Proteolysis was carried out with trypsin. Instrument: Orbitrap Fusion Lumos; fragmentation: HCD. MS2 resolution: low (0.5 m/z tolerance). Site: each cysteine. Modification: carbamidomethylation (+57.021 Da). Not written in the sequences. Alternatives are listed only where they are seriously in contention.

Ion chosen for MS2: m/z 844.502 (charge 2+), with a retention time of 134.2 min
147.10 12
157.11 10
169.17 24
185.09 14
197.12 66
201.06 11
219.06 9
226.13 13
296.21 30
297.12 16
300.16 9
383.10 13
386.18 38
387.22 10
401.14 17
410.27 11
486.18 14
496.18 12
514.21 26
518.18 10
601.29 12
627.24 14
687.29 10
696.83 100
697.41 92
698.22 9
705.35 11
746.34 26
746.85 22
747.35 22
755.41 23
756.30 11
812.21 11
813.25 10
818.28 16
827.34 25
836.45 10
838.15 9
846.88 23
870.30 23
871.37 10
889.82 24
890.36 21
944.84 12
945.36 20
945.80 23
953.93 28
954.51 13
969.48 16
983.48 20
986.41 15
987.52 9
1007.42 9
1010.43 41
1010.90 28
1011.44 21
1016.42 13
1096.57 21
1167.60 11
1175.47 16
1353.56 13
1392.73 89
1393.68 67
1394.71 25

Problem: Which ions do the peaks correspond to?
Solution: y4+ at 386.18, y5+ at 514.21, y6+ at 627.24, y7+ at 755.41, y8+ at 870.30, y9+ at 983.48, y10+ at 1096.57, y11+ at 1167.60, y13+ at 1392.73, y13++ at 696.83, y14++ at 746.34, b2+ at 197.12, b3+ at 296.21, b7+ at 705.35, y1-H2O+ at 157.11, y5-H2O+ at 496.18, b7-H2O+ at 687.29, a2+ at 169.17, y4+ M+1 at 387.22, y7+ M+1 at 756.30, y8+ M+1 at 871.37, y13+ M+1 at 1393.68

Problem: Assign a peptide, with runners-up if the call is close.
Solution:
1. PVVPQALIDQLKPGGR (90%)

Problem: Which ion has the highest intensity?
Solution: m/z: 696.83 | Ion: y13++ | Description: the last 13 residues (PQALIDQLKPGGR), charge 2+

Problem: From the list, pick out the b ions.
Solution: b2, b3 and b7.